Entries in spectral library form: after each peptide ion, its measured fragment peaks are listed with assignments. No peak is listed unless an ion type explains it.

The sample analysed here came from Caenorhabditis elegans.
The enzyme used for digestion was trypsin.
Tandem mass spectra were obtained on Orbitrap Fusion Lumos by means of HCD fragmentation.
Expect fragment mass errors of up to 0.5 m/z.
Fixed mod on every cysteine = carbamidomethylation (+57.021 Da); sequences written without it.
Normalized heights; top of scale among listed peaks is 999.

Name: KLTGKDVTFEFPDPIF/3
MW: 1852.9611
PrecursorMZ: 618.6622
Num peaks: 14
242.14 40 b2
376.34 47 y3
551.50 81 b10-H2O²⁺
560.29 126 b10²⁺
624.92 118 b11-H2O²⁺
633.79 326 b11²⁺
643.37 51 b6
673.72 135 b12-H2O²⁺ or b12-NH3²⁺
682.53 111 b12²⁺
731.05 142 b13-H2O²⁺
740.14 999 b13²⁺
788.19 118 b14²⁺
1119.48 63 b10
1266.68 116 b11
Estimated confidence: 95%

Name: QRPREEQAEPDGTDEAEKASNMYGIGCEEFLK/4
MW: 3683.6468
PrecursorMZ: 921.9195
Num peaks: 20
260.14 88 y2
407.26 113 y3
562.92 416 b9²⁺
665.44 79 y5
669.17 482 b11²⁺
713.61 487 b19³⁺
796.50 66 b6
805.81 477 b14²⁺
870.12 355 b15²⁺
882.43 328 y7
883.60 157 y7 13C
905.85 426 b16²⁺
924.38 57 b7
970.35 999 b17²⁺
1052.47 420 y9
1053.47 292 y9 13C
1175.37 221 y21²⁺
1215.55 292 y10
1216.44 207 y10 13C
1281.08 62 y23²⁺
Estimated confidence: 99%

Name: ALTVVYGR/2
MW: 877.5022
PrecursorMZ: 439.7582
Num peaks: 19
232.15 60 y2
247.68 30 y4²⁺
268.15 181 b3-H2O
286.14 119 b3
367.31 44 b4-H2O
378.23 97 y3-NH3
379.07 12 y3-NH3 13C
395.28 366 y3
396.20 27 y3 13C
430.89 65 p-H2O²⁺
477.27 46 y4-NH3
494.32 907 y4
495.35 40 y4 13C
593.36 414 y5
694.39 999 y6
695.30 117 y6 13C
704.36 150 b7
705.20 15 b7 13C
807.55 31 y7
Estimated confidence: 99%